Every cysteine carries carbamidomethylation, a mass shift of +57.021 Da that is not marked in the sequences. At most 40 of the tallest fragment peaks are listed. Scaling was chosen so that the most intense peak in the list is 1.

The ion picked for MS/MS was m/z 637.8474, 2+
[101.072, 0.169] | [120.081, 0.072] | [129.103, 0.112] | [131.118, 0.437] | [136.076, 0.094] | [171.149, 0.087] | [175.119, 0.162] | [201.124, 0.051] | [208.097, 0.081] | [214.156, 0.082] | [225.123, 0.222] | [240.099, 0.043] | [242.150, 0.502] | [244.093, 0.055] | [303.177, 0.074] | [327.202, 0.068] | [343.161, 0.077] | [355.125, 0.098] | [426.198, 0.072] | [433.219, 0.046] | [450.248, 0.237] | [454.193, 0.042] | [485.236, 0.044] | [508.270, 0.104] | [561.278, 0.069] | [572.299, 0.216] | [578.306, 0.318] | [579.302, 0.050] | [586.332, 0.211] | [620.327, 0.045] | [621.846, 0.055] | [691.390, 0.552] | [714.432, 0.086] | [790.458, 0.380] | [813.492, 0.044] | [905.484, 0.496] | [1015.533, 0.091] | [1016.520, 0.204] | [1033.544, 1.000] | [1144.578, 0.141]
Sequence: LQQDVLQFQR 99%
Modifications: none; Monoisotopic mass: 1273.6779 Da; Explained intensity: 76%; Bonds covered: 8 of 9; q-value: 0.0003; Protein match: Golgi membrane protein 1 isoform X1 (GOLM1, A0A8M1F238); Location: 134-143
Explained peaks:
1033.54 → y8
691.39 → y5
242.15 → b2
905.48 → y7
790.46 → y6
578.31 → y4
450.25 → y3
225.12 → b2-NH3
572.30 → y9-H2O++
1016.52 → y8-NH3
101.07 → immonium Q
175.12 → y1
1144.58 → y9-NH3
508.27 → y8-H2O++
1015.53 → y8-H2O
214.16 → a2
343.16 → int(QDV)
303.18 → y2
120.08 → immonium F
561.28 → y4-NH3
244.09 → int(QD)
433.22 → y3-NH3
485.24 → b4

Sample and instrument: The sample comes from Ursus arctos arctos. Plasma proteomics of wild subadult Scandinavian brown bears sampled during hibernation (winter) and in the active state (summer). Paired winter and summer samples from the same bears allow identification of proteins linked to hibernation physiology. Recorded for this sample: material: blood plasma (EDTA); extract: 50K MWCO filter permeate. Digest: trypsin. Which instrument and fragmentation? Q Exactive HF and HCD.